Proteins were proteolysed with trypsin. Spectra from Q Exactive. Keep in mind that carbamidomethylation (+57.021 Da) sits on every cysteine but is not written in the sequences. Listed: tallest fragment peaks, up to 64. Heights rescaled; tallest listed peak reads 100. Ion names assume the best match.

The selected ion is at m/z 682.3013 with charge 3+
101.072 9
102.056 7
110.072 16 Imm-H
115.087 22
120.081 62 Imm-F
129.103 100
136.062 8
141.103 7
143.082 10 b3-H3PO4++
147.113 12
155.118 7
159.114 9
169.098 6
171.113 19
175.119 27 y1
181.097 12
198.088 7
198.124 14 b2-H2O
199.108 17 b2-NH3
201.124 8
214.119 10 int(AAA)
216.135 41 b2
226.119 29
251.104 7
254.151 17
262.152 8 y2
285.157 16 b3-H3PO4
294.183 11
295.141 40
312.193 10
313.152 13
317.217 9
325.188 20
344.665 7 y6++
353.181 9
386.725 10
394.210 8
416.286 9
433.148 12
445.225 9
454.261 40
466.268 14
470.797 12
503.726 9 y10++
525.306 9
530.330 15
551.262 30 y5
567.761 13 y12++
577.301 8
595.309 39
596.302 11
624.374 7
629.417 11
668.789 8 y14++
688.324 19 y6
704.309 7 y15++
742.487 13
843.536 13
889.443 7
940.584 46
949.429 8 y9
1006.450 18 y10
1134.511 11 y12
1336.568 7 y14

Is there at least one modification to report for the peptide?
Yes, as follows: phosphorylation on S3.

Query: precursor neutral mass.
M = (m/z − 1.00728) × 3 = 2043.882 Da.

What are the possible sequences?
SKS[Phospho]IAAASDGAGGGFHGTMSR [strong, 95%]